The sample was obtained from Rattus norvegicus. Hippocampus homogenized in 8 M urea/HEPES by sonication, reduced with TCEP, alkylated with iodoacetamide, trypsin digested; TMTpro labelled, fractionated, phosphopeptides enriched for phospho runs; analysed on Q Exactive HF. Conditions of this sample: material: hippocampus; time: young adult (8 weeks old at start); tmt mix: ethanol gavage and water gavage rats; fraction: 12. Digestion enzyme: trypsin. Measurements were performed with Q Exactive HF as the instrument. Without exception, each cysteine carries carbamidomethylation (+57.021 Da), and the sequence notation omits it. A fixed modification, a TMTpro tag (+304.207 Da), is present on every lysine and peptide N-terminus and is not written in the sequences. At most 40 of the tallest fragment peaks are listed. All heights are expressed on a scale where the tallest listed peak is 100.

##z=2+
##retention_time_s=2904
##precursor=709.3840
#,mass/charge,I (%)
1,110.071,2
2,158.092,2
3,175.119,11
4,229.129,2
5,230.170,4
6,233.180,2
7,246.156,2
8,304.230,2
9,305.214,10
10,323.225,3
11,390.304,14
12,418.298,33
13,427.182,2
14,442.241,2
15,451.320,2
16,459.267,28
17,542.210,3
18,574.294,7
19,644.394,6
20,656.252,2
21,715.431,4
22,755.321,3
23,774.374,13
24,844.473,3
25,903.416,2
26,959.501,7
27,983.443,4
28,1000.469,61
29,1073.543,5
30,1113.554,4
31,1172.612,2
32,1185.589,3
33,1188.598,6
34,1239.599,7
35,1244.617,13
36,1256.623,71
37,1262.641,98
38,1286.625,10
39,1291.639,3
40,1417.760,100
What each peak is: y1-NH3 at 158.092, y1 at 175.119, y2-NH3 at 229.129, y2 at 246.156, tag ion at 305.214, a1 at 390.304, b1 at 418.298, internal-PEAE at 427.182, y4-NH3 at 442.241, y4 at 459.267, internal-PEAED at 542.210, y5 at 574.294, b3 at 644.394, internal-PEAEDN at 656.252, b4 at 715.431, y7 at 774.374, b5 at 844.473, y8 at 903.416, b6 at 959.501, y9-NH3 at 983.443, y9 at 1000.469, b7 at 1073.543, b8 at 1172.612, precursor at 1417.760
Sequence: LPEAEDNVAR
Confidence in the match: 0.99
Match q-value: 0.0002 | Protein match: FERM and PDZ domain-containing protein 4 (Frmpd4, A0A8I6ALA6) | Position in protein: 1178-1187 | Organism: Rattus norvegicus | Stretches of unproven order: none